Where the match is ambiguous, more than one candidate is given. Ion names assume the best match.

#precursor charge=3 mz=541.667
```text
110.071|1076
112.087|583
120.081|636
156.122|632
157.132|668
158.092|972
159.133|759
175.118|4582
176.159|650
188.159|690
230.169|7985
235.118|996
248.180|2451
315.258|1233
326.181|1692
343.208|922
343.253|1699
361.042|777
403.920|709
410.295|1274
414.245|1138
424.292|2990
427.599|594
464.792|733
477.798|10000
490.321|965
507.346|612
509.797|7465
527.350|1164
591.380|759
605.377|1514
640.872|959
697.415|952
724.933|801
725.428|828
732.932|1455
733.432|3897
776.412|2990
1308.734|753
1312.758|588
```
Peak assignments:
175.118	y1 +R
343.208	y3 +PA
414.245	y4 +A
776.412	y7 +PHQ
640.872	y9++ +FK(tmt)
343.253	b1 +(tmt)-L
490.321	b2 +F
424.292	b3++ +K(tmt)
605.377	b6++ +PHQ
724.933	b9++ +APA
158.092	y1-NH3
326.181	y3-NH3
315.258	a1
110.071	H immonium
112.087	R-NH3 immonium
120.081	F immonium
230.169	whole tag
725.428	b9++ isotope
Ranking:
1. (tmt)-LFK(tmt)PHQAPAR (prob. 99%)
Chemical formula: C70[13C]8H125N19[15N]2O16; Share of listed intensity explained: 47%; Species: Mus musculus; Residues whose order the peaks leave open: P4-Q6, P8-A9

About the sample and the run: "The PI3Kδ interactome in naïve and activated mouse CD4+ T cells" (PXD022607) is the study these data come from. The origin of the sample is Mus musculus. Sample conditions: material: CD4+ T cell blasts; extract: streptavidin affinity purification; mixed: p110δ-AviTag vs control pull-down, unstimulated vs TCR-stimulated. The peptides result from digestion with trypsin. Instrument: Q Exactive Plus, HCD.